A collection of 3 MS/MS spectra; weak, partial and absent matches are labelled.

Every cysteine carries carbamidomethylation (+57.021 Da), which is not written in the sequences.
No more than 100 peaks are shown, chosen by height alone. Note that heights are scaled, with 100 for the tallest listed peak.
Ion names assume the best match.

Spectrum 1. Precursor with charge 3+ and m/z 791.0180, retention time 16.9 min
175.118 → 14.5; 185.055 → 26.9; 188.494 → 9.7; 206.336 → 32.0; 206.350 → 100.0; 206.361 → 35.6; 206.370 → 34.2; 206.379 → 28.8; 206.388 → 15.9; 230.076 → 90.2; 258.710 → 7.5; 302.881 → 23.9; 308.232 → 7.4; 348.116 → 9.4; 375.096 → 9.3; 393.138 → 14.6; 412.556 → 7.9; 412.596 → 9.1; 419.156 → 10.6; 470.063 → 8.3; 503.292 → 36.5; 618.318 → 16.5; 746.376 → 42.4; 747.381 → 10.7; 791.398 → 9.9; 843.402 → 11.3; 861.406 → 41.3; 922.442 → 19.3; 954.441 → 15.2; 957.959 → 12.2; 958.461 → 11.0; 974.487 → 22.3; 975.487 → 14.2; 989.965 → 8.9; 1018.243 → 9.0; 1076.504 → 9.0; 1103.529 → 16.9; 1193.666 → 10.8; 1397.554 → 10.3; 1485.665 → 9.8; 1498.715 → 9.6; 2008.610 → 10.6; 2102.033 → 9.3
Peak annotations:
b2 230.076
y6 746.376
y7 861.406
y4 503.292
y8 974.487
y16-CH4SO++ 922.442
y9 1103.529
y5 618.318
y16++ 954.441
b3 393.138
y1 175.118
y8 isotope 975.487
y17-CH4SO++ 957.959
y17-CH4SO++ isotope 958.461
y6 isotope 747.381
b12 1397.554
y13-H2O 1485.665
y17++ 989.965
Interpretation: N(deam)NYATM(ox)RPDSTEIDQDTINR - 55%; or NN(deam)YATM(ox)RPDSTEIDQDTINR - 35%; or N(deam)NYATMRP(ox)DSTEIDQDTINR - 5%
The fragments leave the site open.
From protein: Collagen alpha-2(VI) chain (Col6a2, Q02788)
Precursor neutral mass: 2370.032 Da

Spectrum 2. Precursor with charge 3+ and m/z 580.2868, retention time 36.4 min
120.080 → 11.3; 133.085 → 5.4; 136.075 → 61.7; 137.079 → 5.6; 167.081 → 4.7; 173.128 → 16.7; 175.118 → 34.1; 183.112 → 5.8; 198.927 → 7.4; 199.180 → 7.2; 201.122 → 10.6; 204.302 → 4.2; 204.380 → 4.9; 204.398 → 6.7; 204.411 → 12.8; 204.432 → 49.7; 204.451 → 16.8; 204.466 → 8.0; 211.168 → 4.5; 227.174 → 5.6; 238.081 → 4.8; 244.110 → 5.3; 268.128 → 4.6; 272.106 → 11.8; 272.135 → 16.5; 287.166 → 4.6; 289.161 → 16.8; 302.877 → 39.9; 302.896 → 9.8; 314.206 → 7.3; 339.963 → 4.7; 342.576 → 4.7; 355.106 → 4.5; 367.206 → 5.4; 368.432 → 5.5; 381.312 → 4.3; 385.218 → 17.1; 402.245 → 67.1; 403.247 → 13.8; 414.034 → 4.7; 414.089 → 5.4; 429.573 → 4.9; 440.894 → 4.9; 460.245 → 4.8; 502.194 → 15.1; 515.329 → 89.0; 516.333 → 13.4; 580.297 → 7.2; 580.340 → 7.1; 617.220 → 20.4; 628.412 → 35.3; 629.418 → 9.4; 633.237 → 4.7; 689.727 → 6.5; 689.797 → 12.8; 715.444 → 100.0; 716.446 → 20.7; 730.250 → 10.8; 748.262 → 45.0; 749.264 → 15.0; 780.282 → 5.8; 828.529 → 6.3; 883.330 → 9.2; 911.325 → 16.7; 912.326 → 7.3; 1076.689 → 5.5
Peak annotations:
y6 715.444
y4 515.329
y3 402.245
immonium Y 136.075
b6 748.262
y5 628.412
y1 175.118
y6 isotope 716.446
PCTE(me)D internal 617.220
y3-NH3 385.218
y2 289.161
b7 911.325
LS-CO internal 173.128
y2-NH3 272.135
PCTE(me) internal 502.194
b6 isotope 749.264
y3 isotope 403.247
y4 isotope 516.333
b6-H2O 730.250
LS internal 201.122
y5 isotope 629.418
a7 883.330
LSL internal 314.206
b7 isotope 912.326
LI-CO internal 199.180
y7 828.529
PCTE(me)DY internal 780.282
LS-H2O internal 183.112
LI internal 227.174
immonium Y isotope 137.079
b5 633.237
Interpretation: MPCTE(me)DYLSLILNR - 70%; or MPCTED(me)YLSLILNR - 15%
The fragments leave the site open.
From protein: Albumin (ALB, P02769)
Precursor neutral mass: 1737.839 Da

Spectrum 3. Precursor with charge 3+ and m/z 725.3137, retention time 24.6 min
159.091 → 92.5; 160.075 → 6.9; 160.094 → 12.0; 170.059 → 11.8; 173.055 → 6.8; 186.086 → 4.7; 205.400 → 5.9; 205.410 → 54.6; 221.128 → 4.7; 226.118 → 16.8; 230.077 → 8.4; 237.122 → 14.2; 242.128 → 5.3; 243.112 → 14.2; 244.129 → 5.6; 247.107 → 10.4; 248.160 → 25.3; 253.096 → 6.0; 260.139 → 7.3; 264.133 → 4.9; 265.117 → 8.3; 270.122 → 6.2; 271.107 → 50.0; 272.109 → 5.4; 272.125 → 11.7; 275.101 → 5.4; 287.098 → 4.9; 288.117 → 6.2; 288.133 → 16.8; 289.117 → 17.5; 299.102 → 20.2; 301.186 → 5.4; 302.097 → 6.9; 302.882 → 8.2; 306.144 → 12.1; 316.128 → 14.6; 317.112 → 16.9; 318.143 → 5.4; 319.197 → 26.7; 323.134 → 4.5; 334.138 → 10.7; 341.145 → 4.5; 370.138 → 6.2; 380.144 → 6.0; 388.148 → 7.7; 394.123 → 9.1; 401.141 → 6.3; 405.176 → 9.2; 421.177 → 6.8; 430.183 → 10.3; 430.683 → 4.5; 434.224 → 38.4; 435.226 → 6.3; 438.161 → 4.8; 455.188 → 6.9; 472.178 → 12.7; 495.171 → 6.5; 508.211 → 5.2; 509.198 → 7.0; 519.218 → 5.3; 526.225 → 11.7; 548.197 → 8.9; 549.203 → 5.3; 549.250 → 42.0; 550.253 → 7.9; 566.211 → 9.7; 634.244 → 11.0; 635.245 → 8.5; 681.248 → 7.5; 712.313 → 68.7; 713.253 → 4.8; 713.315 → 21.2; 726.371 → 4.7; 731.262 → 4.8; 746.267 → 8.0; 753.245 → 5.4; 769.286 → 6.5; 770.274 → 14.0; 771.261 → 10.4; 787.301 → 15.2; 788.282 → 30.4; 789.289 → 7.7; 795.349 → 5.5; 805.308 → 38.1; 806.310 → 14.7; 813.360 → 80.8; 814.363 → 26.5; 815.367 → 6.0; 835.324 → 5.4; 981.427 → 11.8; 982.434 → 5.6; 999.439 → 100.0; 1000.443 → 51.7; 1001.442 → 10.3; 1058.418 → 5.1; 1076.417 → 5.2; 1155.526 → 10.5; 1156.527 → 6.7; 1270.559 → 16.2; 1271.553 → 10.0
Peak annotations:
y8 999.439
immonium W 159.091
y7 813.360
y6 712.313
y8 isotope 1000.443
y5 549.250
y4 434.224
b7 805.308
b7-NH3 788.282
y3 319.197
y7 isotope 814.363
y2 248.160
y6 isotope 713.315
b2-NH3 317.112
WT internal 288.133
y11 1270.559
b7-H2O 787.301
b7 isotope 806.310
b2-H2O 316.128
TY-CO internal 237.122
a2 306.144
immonium W isotope 160.094
y8-H2O 981.427
GVD internal 272.125
b5 634.244
b2 334.138
y10 1155.526
TY-H2O internal 247.107
y8 2nd isotope 1001.442
y11 isotope 1271.553
b3 405.176
YDD internal 394.123
b5 isotope 635.245
ND internal 230.077
TY internal 265.117
y5 isotope 550.253
b3-NH3 388.148
b7-NH3 isotope 789.289
WT-CO internal 260.139
DDA internal 302.097
DG internal 173.055
y10 isotope 1156.527
TYDD internal 495.171
y4 isotope 435.226
NDNG internal 401.141
DAT internal 288.117
WT-H2O internal 270.122
TYD internal 380.144
y7 2nd isotope 815.367
y8-H2O isotope 982.434
y7-H2O 795.349
y3-H2O 301.186
b4 519.218
b10 1076.417
b10-H2O 1058.418
DNG internal 287.098
b6-NH3 731.262
AN internal 186.086
Interpretation: (ac)-QYANDNGVDGVWTYDDATK - 70%
Precursor neutral mass: 2172.919 Da

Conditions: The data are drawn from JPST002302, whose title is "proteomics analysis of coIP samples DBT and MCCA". The sample analysed here came from Mus musculus. Experimental condition: genotype: wild type; treatment: IgG control pull-down. Protease for the digest: trypsin. Recorded with HCD fragmentation (instrument: Q Exactive).